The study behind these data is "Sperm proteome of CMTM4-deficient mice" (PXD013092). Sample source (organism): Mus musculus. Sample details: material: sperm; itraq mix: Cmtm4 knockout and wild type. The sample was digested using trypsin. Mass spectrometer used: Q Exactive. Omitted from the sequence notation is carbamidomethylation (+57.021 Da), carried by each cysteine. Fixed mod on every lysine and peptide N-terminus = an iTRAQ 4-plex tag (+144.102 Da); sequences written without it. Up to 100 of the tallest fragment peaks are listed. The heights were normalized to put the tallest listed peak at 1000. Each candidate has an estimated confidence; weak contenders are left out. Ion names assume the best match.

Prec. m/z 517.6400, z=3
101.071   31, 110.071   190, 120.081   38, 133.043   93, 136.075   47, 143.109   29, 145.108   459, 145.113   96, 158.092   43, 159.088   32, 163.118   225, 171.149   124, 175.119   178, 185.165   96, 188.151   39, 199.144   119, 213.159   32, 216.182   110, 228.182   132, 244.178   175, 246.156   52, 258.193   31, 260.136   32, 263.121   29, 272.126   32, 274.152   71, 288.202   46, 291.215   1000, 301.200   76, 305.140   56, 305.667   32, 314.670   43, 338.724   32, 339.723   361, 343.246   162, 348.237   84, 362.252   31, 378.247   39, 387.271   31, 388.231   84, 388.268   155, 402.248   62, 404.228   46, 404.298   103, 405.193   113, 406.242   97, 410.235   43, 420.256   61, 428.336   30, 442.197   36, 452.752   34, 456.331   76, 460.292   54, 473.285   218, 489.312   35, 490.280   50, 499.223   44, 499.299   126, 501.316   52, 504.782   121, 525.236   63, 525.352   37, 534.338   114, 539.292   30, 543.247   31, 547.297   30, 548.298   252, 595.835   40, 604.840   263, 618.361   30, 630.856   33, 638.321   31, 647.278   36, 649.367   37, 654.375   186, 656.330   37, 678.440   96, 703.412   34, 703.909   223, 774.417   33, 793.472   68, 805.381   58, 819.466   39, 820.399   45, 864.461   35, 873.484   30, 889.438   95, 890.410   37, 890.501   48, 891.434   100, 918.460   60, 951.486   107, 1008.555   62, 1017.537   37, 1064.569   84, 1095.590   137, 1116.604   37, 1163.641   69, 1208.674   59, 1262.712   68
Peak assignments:
291.215 → y1
406.242 → y2
678.440 → y3
339.723 → y3++
793.472 → y4
1008.555 → y6
504.782 → y6++
1095.590 → y7
548.298 → y7++
1208.674 → y8
604.840 → y8++
654.375 → y9++
244.178 → b1
343.246 → b2
456.331 → b3
873.484 → b7
630.856 → b9++
388.231 → y2-H2O
452.752 → y5-NH3++
539.292 → y7-H2O++
595.835 → y8-H2O++
525.352 → b4-H2O
216.182 → a1
428.336 → a3
101.071 → immonium Q
145.108 → cleaved tag
Candidate peptides: {"VVLSSQDKDK": "very high, 99%"}
Modifications: only the fixed ones
Molecular formula: C59[13C]9H119N16[15N]3O21
Theoretical neutral mass: 1549.9041 Da
Precursor error: -3.8 ppm
Explained intensity: 44%
Protein's organism: Mus musculus
Observed mass: 1549.898 Da
Residues the ladder does not order: S5-Q6